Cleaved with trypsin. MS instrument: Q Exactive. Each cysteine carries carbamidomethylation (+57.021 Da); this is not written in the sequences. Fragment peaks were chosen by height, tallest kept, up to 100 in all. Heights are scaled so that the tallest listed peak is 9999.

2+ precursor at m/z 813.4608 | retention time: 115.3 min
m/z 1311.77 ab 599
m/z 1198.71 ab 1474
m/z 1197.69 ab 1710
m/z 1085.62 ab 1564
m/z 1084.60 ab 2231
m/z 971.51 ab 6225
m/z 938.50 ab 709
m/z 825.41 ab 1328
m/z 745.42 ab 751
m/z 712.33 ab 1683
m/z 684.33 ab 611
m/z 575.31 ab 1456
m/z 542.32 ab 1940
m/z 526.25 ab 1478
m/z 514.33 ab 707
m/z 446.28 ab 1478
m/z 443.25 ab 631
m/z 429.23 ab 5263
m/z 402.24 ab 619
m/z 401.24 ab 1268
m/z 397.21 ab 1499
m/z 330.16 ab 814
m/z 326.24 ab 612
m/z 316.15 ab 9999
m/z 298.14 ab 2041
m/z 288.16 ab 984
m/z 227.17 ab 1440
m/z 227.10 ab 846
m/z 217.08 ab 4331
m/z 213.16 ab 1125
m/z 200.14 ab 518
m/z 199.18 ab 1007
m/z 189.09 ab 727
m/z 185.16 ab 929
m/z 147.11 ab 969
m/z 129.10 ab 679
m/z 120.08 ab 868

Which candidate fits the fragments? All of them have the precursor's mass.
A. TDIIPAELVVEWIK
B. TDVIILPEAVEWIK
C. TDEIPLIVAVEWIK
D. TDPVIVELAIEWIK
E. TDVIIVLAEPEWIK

Option B, TDVIILPEAVEWIK.

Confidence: very strong
Peak assignments: {"y1-H2O+": 129.10, "y1+": 147.11, "internal-VI-CO": 185.16, "a2+": 189.09, "internal-II-CO": 199.18, "internal-VI": 213.16, "b2+": 217.08, "internal-PE": 227.10, "internal-II": 227.17, "a3+": 288.16, "b3-H2O+": 298.14, "b3+": 316.15, "internal-VII": 326.24, "internal-PEAV": 397.21, "a4+": 401.24, "b4+": 429.23, "y3+": 446.28, "internal-PEAVE": 526.25, "b5+": 542.32, "y4+": 575.31, "internal-PEAVEW": 712.33, "y6+": 745.42, "y8+": 971.51, "y9+": 1084.60, "y10+": 1197.69}